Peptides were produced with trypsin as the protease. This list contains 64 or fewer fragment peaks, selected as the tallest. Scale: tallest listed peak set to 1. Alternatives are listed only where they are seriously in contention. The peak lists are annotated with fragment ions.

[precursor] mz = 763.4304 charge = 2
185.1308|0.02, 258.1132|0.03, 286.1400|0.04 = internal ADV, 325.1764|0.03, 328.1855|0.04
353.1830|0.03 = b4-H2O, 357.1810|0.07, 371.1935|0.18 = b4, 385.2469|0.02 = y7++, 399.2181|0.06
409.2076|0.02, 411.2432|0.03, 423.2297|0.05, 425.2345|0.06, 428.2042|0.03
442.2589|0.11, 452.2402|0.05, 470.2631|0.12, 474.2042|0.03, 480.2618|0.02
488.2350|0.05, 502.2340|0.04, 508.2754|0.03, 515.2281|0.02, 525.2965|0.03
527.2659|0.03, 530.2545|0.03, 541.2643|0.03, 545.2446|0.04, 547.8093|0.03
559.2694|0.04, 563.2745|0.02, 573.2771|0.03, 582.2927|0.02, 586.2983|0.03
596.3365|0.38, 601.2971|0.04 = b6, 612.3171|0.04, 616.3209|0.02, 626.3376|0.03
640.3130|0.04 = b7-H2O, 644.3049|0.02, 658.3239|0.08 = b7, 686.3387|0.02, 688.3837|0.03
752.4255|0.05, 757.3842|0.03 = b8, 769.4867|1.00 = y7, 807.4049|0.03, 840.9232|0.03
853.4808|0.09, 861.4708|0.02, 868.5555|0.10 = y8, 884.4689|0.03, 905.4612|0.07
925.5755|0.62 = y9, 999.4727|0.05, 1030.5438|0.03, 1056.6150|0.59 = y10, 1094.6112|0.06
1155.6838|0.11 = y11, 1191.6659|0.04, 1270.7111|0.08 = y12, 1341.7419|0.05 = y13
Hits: {"LAADVMGVPTVIIAR": 0.99}
Molecular formula: C68H120N18O19S; Monoisotopic mass: 1524.8698 Da; Mass error: -15.4 ppm; Explained intensity: 56%; Cleavages seen: 7 of 14; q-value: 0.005; Observed mass: 1524.846 Da; Stretches of unproven order: L1-A2, P9-R15